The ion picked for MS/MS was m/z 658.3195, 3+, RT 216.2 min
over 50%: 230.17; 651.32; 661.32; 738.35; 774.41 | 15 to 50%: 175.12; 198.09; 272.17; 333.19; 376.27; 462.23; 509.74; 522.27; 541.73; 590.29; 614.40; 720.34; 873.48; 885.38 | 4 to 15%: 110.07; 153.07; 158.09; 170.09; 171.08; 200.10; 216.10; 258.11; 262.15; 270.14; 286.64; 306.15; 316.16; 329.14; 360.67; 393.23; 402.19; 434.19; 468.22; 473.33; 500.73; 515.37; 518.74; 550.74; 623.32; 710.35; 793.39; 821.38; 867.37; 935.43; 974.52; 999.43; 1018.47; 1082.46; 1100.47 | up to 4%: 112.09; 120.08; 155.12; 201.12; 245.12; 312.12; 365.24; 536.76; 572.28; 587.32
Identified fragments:
175.12,y_1 +R
262.15,y_2 +S
333.19,y_3 +A
462.23,y_4 +E
590.29,y_5 +Q
661.32,y_6 +A
774.41,y_7 +L
873.48,y_8 +V
974.52,y_9 +T
393.23,b_1 +[TMT6plex]-Y
522.27,b_2 +E
651.32,b_3 +E
738.35,b_4 +S
885.38,b_5 +M[Oxidation]
999.43,b_6 +N
1100.47,b_7 +T
158.09,y_1-NH3
245.12,y_2-NH3
316.16,y_3-NH3
572.28,y_5-H2O
286.64,y_5-H2O^2
720.34,b_4-H2O
821.38,b_5-CH4SO
867.37,b_5-H2O
935.43,b_6-CH4SO
1082.46,b_7-H2O
365.24,a_1
623.32,a_3
710.35,a_4
198.09,int NT-H2O
200.10,int AQ
201.12,int TV
216.10,int NT
258.11,int QE
329.14,int AQE
112.09,immonium R-NH3
230.17,whole tag
Matches:
#1 [TMT6plex]-YEESM[Oxidation]NTVLAQEASR	high
Modifications: a TMT 6/10/11-plex tag on the N-terminus and oxidation on M5 | Calculated monoisotopic mass: 1971.9411 Da | Mass error: -2.2 ppm | Matched intensity: 72% | Bonds covered: 14 of 14 | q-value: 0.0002 | Protein match: AAA+ ATPase domain-containing protein (CHLRE_16g685450v5, A0A2K3CUR8) | Position in protein: 3960-3974 | Protein's organism: Chlamydomonas reinhardtii

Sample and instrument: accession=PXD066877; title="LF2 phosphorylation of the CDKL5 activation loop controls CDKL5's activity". The sample material stems from Chlamydomonas reinhardtii. Sample details: method: TMT 6-plex, Q Exactive Plus. Digestion of the proteins employed trypsin. The fragments were produced by HCD.